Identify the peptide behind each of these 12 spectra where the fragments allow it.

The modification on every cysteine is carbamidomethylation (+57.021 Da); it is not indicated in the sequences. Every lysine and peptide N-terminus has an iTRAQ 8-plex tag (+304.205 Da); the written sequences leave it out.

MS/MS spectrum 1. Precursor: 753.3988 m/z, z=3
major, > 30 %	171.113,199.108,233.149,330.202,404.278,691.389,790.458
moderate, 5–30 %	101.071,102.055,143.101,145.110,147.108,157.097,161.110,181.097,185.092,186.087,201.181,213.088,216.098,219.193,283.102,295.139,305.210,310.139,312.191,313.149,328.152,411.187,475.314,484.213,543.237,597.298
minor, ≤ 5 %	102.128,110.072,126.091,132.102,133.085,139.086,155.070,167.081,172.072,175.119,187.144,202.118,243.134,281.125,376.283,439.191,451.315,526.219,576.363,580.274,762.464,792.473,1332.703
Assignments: 132.102 = y1+; 233.149 = y2+; 330.202 = y3+; 404.278 = b1+; 475.314 = b2+; 576.363 = b3+; 691.389 = b4+; 790.458 = b5+; 1332.703 = b10+; 312.191 = y3-H2O+; 376.283 = a1+; 762.464 = a5+; 157.097 = int(PS-CO); 167.081 = int(PS-H2O); 171.113 = int(PT-CO); 172.072 = int(GN); 181.097 = int(PT-H2O); 185.092 = int(PS); 186.087 = int(QG); 199.108 = int(PT); 216.098 = int(TN); 295.139 = int(TNP-H2O); 313.149 = int(TNP); 484.213 = int(PSQGN); 543.237 = int(PTETN); 597.298 = int(PSQGNL); 101.071 = imm Q; 102.055 = imm E; 305.210 = whole tag
Interpretation: VATDVPTETNPSQGNLPTL (prob. 99%)
Precursor mass error: +0.0 ppm
Measured neutral mass: 2257.175 Da

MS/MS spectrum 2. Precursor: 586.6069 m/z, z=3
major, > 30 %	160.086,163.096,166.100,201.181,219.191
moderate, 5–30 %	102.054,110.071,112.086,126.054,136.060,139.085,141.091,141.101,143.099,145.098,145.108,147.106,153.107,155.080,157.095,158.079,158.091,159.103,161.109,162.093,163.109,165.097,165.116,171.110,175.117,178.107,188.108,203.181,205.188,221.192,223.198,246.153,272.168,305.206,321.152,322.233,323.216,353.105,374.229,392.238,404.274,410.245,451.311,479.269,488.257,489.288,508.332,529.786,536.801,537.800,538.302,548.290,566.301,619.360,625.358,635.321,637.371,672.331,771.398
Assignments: 451.311 = y1+; 508.332 = y2+; 637.371 = y3+; 392.238 = b1+; 479.269 = b2+; 566.301 = b3+; 246.153 = y2-NH3++; 619.360 = y3-H2O+; 548.290 = b3-H2O+; 635.321 = b4-H3PO4+; 538.302 = a3+; 102.054 = imm E; 305.206 = whole tag
Interpretation: SSSS(ph)ESGDEGK (prob. 45%); SSSSES(ph)GDEGK (prob. 40%); SSS(ph)SESGDEGK (prob. 5%)
Same sequence; the site is what is uncertain.
Measured neutral mass: 1756.799 Da

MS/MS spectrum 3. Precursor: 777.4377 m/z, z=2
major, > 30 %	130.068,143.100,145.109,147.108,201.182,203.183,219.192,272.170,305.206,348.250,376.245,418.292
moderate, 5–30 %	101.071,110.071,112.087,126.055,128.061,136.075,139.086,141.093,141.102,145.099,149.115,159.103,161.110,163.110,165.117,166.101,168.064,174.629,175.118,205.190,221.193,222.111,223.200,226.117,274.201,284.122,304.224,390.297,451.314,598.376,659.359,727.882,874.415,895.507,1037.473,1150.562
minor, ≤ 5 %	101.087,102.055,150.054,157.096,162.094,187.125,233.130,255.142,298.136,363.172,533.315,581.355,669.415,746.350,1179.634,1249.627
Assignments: 451.314 = y1+; 598.376 = y2+; 669.415 = y3+; 895.507 = y5+; 376.245 = b1+; 659.359 = b4+; 581.355 = y2-NH3+; 348.250 = a1+; 284.122 = int(PAD); 298.136 = int(PEA); 102.055 = imm E; 305.206 = whole tag
Interpretation: APADPEAFK (prob. 45%); none of these (prob. 55%)
Measured neutral mass: 1552.861 Da

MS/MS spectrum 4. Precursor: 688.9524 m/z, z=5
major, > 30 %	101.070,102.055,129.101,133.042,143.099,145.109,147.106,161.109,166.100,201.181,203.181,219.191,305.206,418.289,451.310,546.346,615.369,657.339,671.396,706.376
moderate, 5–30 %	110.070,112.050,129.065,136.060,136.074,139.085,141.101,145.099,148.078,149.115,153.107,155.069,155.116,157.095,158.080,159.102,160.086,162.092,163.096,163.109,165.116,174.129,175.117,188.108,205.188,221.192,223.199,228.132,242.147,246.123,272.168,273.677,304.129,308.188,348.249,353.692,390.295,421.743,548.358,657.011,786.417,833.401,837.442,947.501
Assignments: 451.310 = y1+; 671.396 = y3+; 418.289 = b1+; 546.346 = b2+; 706.376 = b3+; 390.295 = a1+; 228.132 = int(AGV); 242.147 = int(LAG); 304.129 = int(GVM(ox)); 101.070 = imm Q; 102.055 = imm E; 110.070 = imm H; 133.042 = imm C(cam); 136.074 = imm Y; 305.206 = whole tag
Interpretation: LQCLAGVM(ox)VTAS(ph)HNPKEDNGYK (prob. 15%); LQCLAGVM(ox)VT(ph)ASHNPKEDNGYK (prob. 10%); none of these (prob. 75%)
Same sequence; the site is what is uncertain.
Measured neutral mass: 3439.726 Da

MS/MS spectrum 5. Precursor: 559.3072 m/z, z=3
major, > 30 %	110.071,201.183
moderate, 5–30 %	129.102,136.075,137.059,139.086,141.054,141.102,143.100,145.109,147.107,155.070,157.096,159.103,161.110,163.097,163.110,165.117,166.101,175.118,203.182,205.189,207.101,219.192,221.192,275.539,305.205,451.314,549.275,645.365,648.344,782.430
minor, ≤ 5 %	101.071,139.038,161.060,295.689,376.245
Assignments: 175.118 = y1+; 645.365 = y6+; 782.430 = y7+; 549.275 = b2+; 648.344 = b3+; 101.071 = imm Q; 110.071 = imm H
Interpretation: EDVFVHQSAIAR (prob. 55%); none of these (prob. 45%)
Measured neutral mass: 1674.900 Da

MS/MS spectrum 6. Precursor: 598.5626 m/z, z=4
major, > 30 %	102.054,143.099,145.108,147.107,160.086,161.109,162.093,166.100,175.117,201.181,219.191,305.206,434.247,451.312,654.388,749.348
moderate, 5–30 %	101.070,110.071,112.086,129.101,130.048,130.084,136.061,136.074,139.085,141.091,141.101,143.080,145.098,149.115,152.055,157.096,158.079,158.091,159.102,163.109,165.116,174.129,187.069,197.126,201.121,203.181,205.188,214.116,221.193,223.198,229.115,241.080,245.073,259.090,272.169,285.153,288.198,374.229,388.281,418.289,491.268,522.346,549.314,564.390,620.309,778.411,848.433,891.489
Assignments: 175.117 = y1+; 288.198 = y2+; 434.247 = b1+; 491.268 = b2+; 620.309 = b3+; 749.348 = b4+; 158.091 = y1-NH3+; 654.388 = y6-H3PO4+; 102.054 = imm E; 112.086 = imm R-NH3; 305.206 = whole tag
Interpretation: EGEEVEEKTPS(ph)TVLR (prob. 45%); EGEEVEEKTPST(ph)VLR (prob. 15%); EGEEVEEKT(ph)PSTVLR (prob. 5%); none of these (prob. 35%)
Same sequence; the site is what is uncertain.
Measured neutral mass: 2390.221 Da

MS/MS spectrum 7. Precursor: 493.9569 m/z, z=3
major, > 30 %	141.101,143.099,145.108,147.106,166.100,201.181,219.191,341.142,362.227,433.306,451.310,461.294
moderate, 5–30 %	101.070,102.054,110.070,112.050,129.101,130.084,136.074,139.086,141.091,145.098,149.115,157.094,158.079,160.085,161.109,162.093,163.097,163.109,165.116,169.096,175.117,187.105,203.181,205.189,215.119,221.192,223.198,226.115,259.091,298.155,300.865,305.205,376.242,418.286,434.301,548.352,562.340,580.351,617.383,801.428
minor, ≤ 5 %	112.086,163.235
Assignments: 451.310 = y1+; 580.351 = y2+; 362.227 = b1+; 461.294 = b2+; 801.428 = b6+; 562.340 = y2-H2O+; 226.115 = int(PAG); 341.142 = int(PAGD); 102.054 = imm E; 305.205 = whole tag
Interpretation: GVPAGDVEK (prob. 75%); none of these (prob. 25%)
Measured neutral mass: 1478.849 Da

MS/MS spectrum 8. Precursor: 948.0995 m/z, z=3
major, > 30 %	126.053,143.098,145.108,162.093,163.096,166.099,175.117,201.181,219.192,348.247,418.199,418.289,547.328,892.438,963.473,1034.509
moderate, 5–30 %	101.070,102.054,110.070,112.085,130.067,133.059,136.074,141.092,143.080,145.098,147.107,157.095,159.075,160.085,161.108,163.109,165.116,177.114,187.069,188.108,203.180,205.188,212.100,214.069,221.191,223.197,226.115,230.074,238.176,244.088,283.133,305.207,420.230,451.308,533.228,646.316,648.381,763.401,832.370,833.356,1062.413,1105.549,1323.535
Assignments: none made
Interpretation: no peptide assigned
Measured neutral mass: 2841.277 Da

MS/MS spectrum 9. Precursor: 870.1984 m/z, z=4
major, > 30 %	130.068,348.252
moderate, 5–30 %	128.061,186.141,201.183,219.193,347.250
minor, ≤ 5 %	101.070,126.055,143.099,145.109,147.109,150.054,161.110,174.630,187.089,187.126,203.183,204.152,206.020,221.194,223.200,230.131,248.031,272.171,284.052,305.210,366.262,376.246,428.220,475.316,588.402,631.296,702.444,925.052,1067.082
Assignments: none made
Interpretation: no confident match
Measured neutral mass: 3476.764 Da

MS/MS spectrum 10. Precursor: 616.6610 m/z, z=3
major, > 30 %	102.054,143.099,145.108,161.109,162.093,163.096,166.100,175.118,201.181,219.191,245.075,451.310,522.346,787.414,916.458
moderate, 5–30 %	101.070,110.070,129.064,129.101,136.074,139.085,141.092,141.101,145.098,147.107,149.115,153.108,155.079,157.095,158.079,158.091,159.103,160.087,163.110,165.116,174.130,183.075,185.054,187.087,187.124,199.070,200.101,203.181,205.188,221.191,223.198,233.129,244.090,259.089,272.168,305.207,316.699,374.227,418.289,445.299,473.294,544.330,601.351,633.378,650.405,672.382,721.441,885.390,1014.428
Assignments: 451.310 = y1+; 522.346 = y2+; 650.405 = y3+; 721.441 = y4+; 885.390 = b6+; 1014.428 = b7+; 633.378 = y3-NH3+; 473.294 = b2-H3PO4+; 544.330 = b3-H3PO4+; 601.351 = b4-H3PO4+; 672.382 = b5-H3PO4+; 787.414 = b6-H3PO4+; 916.458 = b7-H3PO4+; 200.101 = int(AGA); 244.090 = int(GAD); 101.070 = imm Q; 102.054 = imm E; 305.207 = whole tag
Interpretation: S(ph)VAGADELAQAK (prob. 99%)
Precursor mass error: -2.1 ppm
Measured neutral mass: 1846.961 Da

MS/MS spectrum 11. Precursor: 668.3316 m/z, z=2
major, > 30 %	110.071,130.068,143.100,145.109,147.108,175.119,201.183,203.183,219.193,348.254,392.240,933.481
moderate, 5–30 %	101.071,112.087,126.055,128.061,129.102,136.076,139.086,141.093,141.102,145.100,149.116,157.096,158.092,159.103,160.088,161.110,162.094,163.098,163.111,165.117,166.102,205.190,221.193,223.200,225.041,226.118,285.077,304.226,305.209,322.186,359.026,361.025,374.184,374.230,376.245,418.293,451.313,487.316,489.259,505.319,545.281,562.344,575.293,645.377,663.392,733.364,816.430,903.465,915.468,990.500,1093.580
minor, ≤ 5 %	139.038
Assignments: 175.119 = y1+; 322.186 = y2+; 392.240 = b1+; 505.319 = b2+; 562.344 = b3+; 663.392 = b4+; 158.092 = y1-NH3+; 575.293 = y5-H3PO4+; 733.364 = y7-H3PO4+; 487.316 = b2-H2O+; 645.377 = b4-H2O+; 112.087 = imm R-NH3; 305.209 = whole tag
Interpretation: SIGTPSS(ph)FR (prob. 55%); SIGTPS(ph)SFR (prob. 30%); none of these (prob. 15%)
Same sequence; the site is what is uncertain.
Measured neutral mass: 1334.649 Da

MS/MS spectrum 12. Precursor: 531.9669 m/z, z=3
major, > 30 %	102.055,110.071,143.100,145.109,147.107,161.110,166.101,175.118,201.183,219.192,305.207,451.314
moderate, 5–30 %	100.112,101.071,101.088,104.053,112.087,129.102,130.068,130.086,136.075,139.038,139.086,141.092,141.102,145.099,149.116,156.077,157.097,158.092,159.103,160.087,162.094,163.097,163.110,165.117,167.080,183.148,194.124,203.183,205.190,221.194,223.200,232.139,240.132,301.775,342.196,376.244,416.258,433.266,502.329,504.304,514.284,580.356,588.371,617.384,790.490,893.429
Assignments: 451.314 = y1+; 588.371 = y2+; 376.244 = b1+; 504.304 = b2+; 893.429 = b5+; 101.071 = imm Q; 102.055 = imm E; 104.053 = imm M; 110.071 = imm H
Interpretation: AQMEELHK (prob. 65%); none of these (prob. 35%)
Measured neutral mass: 1592.879 Da

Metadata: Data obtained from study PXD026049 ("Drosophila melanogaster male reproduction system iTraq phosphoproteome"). organism=Drosophila melanogaster. The study asks how Wolbachia (wMel) infection changes the phosphoproteome of the male reproductive system of Drosophila melanogaster, in relation to spermatogenesis. Male reproductive systems from Wolbachia-infected flies and uninfected (Wolbachia-free) flies were compared in three biological replicates each using iTRAQ labelling and phosphopeptide enrichment. Sample conditions: material: male reproductive system (testis, accessory gland, ejaculatory duct, ejaculatory bulb); extract: TiO2 phosphopeptide enrichment; mixed conditions: Wolbachia wMel-infected and uninfected males, 3 replicates each. The peptides come from proteins digested with trypsin. Instrument: Q Exactive HF; fragmentation: HCD.